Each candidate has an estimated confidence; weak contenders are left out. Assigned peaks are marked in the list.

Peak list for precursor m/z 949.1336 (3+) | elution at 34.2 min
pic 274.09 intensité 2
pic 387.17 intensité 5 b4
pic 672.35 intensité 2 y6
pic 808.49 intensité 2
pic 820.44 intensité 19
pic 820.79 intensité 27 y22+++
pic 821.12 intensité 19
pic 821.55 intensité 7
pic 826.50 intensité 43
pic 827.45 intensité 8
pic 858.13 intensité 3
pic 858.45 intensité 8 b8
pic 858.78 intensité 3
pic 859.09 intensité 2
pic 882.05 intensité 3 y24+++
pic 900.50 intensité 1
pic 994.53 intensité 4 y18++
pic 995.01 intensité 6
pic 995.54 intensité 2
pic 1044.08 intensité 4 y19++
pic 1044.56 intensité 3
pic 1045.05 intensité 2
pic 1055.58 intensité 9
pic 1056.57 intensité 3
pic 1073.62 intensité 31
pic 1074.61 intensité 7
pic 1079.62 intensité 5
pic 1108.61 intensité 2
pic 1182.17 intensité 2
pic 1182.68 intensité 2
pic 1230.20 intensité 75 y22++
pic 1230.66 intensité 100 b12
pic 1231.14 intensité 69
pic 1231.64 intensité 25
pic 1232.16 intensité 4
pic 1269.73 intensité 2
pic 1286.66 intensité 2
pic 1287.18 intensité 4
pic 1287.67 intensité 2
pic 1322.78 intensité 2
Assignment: SDALPFQVSTALENESENKLPGEDVR (prob. 0.90)
Molecular formula: C121H193N33O46
Calculated monoisotopic mass: 2844.3777 Da
Mass error: +0.4 ppm
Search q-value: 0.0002
Source protein: Aspartate--tRNA(Asp/Asn) ligase (aspS, B7GPT0)
Protein positions: 105-130
Species: Bifidobacterium longum

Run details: The study's record names Bifidobacterium longum subsp. infantis and Bifidobacterium longum subsp. infantis ATCC 15697 = JCM 1222 = DSM 20088. Mid-exponential cell pellets, PBS-washed, lysed in SDS and sonicated; S-Trap reduction, alkylation and trypsin digestion; ZipTip C18 cleanup; Easy-nLC 1000 nanoLC on Orbitrap Fusion, label-free, PEAKS search with 15N as a variable modification. The protease used was trypsin. Measurements were performed with Orbitrap Fusion as the instrument. Fragments were measured at unit resolution, so match them within 0.5 m/z.